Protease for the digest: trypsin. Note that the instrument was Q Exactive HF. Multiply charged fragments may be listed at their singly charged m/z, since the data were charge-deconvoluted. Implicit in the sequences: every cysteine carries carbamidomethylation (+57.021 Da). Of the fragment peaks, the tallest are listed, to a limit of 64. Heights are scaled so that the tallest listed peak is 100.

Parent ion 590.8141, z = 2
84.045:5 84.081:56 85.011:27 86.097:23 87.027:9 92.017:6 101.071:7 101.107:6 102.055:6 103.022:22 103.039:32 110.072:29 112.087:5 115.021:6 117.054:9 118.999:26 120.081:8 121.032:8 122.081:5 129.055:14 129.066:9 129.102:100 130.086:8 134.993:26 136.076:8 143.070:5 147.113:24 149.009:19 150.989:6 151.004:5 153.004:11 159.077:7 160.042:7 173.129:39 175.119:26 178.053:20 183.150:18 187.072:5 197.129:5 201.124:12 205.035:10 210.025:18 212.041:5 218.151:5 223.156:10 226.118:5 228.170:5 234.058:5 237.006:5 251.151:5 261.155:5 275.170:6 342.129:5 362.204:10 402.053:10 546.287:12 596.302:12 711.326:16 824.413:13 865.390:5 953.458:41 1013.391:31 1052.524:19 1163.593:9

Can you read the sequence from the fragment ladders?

The neutral mass calculated from the precursor m/z 590.8141 and charge 2+ is 1179.614 Da.

From the C-terminus, the y series, with water plus one proton (19.018) as its origin:
y1 147.113: +128.095 = K
y2 218.151: +71.038 = A
y3 275.170: +57.019 = G
y4 362.204: +87.034 = S
y6 596.302: +234.098 = perhaps A + Y, or F + S, or H + P (order unknown)
y7 711.326: +115.024 = D
y8 824.413: +113.087 = L/I
y9 953.458: +129.045 = E
y10 1052.524: +99.066 = V
Spacing between the final y ion and MH+: 128.10 = K

The steps fix KVELD[234.098 Da]SGAK, where a mass stands for residues that they leave open. Leu and Ile weigh the same, so both are written L.

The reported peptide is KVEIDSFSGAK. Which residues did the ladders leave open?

The gap of 234.098 is SF, calculated 234.100.
The whole peptide comes to 1179.614 Da, against 1179.614 measured.

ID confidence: 0.99
Interpreted peaks:
| m/z | ion |
|---|---|
| 84.045 | Imm-E-H2O |
| 84.081 | Imm-K-NH3 |
| 86.097 | Imm-L/I |
| 101.107 | a1 |
| 102.055 | Imm-E |
| 120.081 | Imm-F |
| 129.102 | y1-H2O |
| 130.086 | y1-NH3 |
| 147.113 | y1 |
| 201.124 | y2-NH3 |
| 218.151 | y2 |
| 228.170 | b2 |
| 275.170 | y3 |
| 362.204 | y4 |
| 596.302 | y6 |
| 711.326 | y7 |
| 824.413 | y8 |
| 953.458 | y9 |
| 1052.524 | y10 |